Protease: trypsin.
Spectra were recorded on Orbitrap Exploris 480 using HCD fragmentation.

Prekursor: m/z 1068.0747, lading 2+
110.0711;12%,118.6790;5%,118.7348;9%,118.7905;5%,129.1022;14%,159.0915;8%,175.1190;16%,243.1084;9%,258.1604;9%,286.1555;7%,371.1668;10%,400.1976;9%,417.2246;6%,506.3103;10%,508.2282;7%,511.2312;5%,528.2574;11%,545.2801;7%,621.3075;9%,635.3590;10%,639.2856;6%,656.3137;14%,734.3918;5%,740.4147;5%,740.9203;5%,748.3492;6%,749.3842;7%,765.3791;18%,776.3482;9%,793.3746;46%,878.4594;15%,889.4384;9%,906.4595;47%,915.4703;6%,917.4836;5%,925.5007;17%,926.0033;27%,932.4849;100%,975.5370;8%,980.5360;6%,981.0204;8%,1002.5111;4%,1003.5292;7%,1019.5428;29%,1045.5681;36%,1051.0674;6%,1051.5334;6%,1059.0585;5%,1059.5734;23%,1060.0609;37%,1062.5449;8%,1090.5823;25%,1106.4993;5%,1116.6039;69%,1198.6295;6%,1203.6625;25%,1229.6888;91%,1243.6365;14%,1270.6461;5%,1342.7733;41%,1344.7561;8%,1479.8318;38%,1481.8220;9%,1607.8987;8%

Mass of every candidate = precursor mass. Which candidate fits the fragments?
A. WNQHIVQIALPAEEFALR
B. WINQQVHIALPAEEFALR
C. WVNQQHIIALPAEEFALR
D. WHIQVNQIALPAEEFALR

Candidate C.

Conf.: 99%
Interpreted peaks:
imm H 110.0711
imm W 159.0915
y1 175.1190
int NQ 243.1084
a2 258.1604
b2 286.1555
int NQQ 371.1668
b3 400.1976
y4 506.3103
int NQQH 508.2282
b4-NH3 511.2312
b4 528.2574
b5-NH3 639.2856
b5 656.3137
y13++ 740.4147
y13++ 13C 740.9203
a6 765.3791
b6-NH3 776.3482
b6 793.3746
a7 878.4594
b7-NH3 889.4384
b7 906.4595
y16++ 925.5007
y16++ 13C 926.0033
y8 932.4849
b17++ 981.0204
b8-NH3 1002.5111
b8 1019.5428
y9 1045.5681
b9 1090.5823
y10 1116.6039
b10 1203.6625
y11 1229.6888
y12 1342.7733
y13 1479.8318
y14 1607.8987